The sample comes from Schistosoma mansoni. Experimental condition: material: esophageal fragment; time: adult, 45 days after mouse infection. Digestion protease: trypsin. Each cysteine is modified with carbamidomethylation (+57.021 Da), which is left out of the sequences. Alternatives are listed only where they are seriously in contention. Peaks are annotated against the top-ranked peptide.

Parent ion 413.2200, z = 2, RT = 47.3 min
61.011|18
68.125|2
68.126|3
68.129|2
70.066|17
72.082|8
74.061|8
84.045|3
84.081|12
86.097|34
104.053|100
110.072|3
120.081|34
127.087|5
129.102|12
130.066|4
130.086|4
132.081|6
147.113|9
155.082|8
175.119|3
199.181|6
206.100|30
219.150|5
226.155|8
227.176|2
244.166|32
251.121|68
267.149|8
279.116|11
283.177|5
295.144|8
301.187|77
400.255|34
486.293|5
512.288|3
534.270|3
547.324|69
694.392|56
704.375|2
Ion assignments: 147.113 y1; 244.166 y2; 301.187 y3; 400.255 y4; 547.324 y5; 694.392 y6; 279.116 b2; 129.102 y1-H2O; 130.086 y1-NH3; 226.155 y2-H2O; 283.177 y3-H2O; 251.121 a2; 127.087 GP-CO internal; 155.082 GP internal; 267.149 FF-CO internal; 295.144 FF internal; 70.066 immonium P; 72.082 immonium V; 84.081 immonium K-NH3; 104.053 immonium M; 120.081 immonium F
Suggested sequence: MFFVGPK
Estimated confidence: 99%
Modified residues: none
Calculated monoisotopic mass: 824.4255 Da
Error: -0.0 ppm
Backbone bonds with an ion: 6 of 6
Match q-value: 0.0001